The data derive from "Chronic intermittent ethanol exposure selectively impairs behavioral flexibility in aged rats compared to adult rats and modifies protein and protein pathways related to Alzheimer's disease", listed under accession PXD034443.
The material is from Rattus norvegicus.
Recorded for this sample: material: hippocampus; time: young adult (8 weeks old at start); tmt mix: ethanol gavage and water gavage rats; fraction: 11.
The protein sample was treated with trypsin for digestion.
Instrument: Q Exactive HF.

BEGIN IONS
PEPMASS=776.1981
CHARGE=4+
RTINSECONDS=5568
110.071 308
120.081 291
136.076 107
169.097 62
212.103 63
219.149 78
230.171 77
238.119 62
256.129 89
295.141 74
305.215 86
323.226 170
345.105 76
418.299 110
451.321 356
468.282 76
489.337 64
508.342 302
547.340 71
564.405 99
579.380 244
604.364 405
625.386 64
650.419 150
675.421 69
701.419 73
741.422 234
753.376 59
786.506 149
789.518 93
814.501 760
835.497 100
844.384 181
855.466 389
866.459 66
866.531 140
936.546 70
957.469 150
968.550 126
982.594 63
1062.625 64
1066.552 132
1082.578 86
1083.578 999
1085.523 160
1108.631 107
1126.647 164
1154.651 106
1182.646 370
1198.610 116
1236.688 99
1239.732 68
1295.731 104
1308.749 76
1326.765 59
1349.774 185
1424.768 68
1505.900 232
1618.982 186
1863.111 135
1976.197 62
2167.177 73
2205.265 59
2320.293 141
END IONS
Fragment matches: 814.501 b5; 604.364 b3; 451.321 y1; 508.342 y2; 579.380 y3; 1126.647 b9; 650.419 y4; 786.506 a5; 418.299 b1; 1108.631 y9; 835.497 y6; 256.129 internal PAS; 305.215 cleaved tag; 468.282 internal PGTLV; 1308.749 y11; 701.419 b4; 547.340 b2; 936.546 y7; 1239.732 b10; 982.594 b7; 238.119 internal PAS-H2O; 1326.765 b11
Proposed peptides:
* [TMTpro]-LEGPLPASGISPGTLVTVTATGQAAGK[TMTpro] (99%)
Mods: a TMTpro tag on the N-terminus and a TMTpro tag on K27
Formula: C125[13C]14H235N31[15N]4O43
Theoretical neutral mass: 3100.7629 Da
Precursor error: +0.1 ppm
Matched intensity: 36%
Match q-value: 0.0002
Measured neutral mass: 3100.763 Da
Order not shown by the fragments: P6-A7, S8-G9, P12-V16, T17-V18, T19-A20, G22-Q23